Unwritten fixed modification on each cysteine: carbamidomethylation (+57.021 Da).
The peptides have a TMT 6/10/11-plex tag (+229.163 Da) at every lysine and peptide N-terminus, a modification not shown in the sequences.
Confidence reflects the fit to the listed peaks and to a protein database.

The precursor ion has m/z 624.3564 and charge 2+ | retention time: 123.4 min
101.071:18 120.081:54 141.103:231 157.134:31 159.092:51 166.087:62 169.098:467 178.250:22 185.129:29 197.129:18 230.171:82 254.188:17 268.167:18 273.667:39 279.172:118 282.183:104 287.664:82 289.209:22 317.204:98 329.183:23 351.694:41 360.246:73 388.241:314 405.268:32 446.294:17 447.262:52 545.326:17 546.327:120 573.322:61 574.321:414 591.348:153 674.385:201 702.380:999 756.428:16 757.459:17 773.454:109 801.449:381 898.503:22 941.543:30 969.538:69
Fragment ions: y1 +F = 166.087, y2 +L = 279.172, y4 +PA = 447.262, y5 +V = 546.327, y6 +Q = 674.385, b1 +S = 317.204, b2 +A = 388.241, b3 +W = 574.321, b4 +Q = 702.380, b5 +V = 801.449, b6 +P = 898.503, b7 +A = 969.538, a1 = 289.209, a2 = 360.246, a5 = 773.454, a7 = 941.543, int PA-CO = 141.103, int AL-CO = 157.134, int PA = 169.098, int AL = 185.129, int VP = 197.129, int VPA = 268.167, int PAL = 282.183, imm. Q = 101.071, imm. F = 120.081, imm. W = 159.092, intact tag = 230.171
Shortlist:
  SAWQVPALF: confident
PTMs: only the fixed ones; Elemental formula: C58[13C]4H91N12[15N]O14; Calculated monoisotopic mass: 1246.6913 Da; Error: +5.6 ppm; Intensity explained: 89%; Backbone bonds with an ion: 8 of 8; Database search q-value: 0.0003; Taxon: Desulfitobacterium hafniense; Neutral mass: 1246.698 Da; Stretches of unproven order: none

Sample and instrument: Sample source (organism): Desulfitobacterium hafniense DCB-2. Desulfitobacterium hafniense strain DCB-2 was grown in six conditions (pyruvate fermentation and five respiratory combinations of electron donors: pyruvate, lactate, H2; and acceptors: fumarate, the organohalide 3-chloro-4-hydroxyphenylacetate) to identify proteins linked to each energy metabolism. Triplicate cultures (18 samples) were split over two TMT10plex sets with a pooled bridge channel, each set fractionated into 12 OFF-Gel fractions. enzyme=trypsin. The instrument was Orbitrap Fusion Lumos, and the fragmentation method was HCD.